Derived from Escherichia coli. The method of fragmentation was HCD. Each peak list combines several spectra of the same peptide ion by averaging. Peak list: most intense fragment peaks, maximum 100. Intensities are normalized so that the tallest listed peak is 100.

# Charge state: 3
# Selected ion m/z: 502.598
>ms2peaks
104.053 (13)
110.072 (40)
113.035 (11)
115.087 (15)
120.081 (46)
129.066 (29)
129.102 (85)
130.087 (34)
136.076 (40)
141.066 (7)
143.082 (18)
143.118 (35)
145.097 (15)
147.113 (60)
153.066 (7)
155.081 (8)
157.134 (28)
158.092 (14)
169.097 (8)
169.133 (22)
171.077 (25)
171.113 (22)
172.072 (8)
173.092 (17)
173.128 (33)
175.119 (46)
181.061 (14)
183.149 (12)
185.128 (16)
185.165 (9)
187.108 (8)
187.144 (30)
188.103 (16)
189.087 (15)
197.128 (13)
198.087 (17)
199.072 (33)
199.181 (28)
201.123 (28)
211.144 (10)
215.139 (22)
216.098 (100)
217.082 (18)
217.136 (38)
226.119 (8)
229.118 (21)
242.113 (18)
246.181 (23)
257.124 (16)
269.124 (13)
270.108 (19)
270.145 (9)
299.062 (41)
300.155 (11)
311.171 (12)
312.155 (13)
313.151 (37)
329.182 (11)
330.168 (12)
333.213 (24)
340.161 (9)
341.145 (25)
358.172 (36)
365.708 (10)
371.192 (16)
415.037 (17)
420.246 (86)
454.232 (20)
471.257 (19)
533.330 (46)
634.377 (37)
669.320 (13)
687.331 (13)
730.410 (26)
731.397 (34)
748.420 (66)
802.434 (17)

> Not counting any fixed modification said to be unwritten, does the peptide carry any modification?
No modification to report.

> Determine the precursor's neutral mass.
By the relation M = (m/z − 1.00728) × 3, M is 1504.772 Da.

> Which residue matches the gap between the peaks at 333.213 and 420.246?
Observed 87.033, residue mass 87.032, matched to serine (S).

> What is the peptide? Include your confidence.
#1 TNAALDTANTISSVK (secure)

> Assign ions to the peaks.
- 147.113: y1
- 246.181: y2
- 333.213: y3
- 420.246: y4
- 533.330: y5
- 634.377: y6
- 748.420: y7
- 216.098: b2
- 358.172: b4
- 471.257: b5
- 687.331: b7
- 129.102: y1-H2O
- 130.087: y1-NH3
- 730.410: y7-H2O
- 731.397: y7-NH3
- 365.708: y7-H2O++
- 802.434: y8-NH3
- 198.087: b2-H2O
- 199.072: b2-NH3
- 269.124: b3-H2O
- 270.108: b3-NH3
- 340.161: b4-H2O
- 341.145: b4-NH3
- 454.232: b5-NH3
- 669.320: b7-H2O
- 188.103: a2
- 115.087: int AA-CO
- 143.082: int AA
- 145.097: int TA-CO
- 155.081: int TA-H2O
- 157.134: int AL-CO
- 169.097: int SV-H2O
- 173.092: int TA
- 173.128: int IS-CO
- 185.128: int AL
- 187.108: int SV
- 187.144: int TI-CO
- 189.087: int DT-CO
- 197.128: int TI-H2O
- 201.123: int IS
- 215.139: int TI
- 217.082: int DT
- 229.118: int LD
- 257.124: int NAA
- 300.155: int ALD
- 311.171: int NTI-H2O
- 312.155: int LDT-H2O
- 329.182: int NTI
- 330.168: int LDT
- 371.192: int AALD

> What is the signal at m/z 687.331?
m/z 687.331 corresponds to b7, i.e. the first 7 residues (TNAALDT), charge 1+.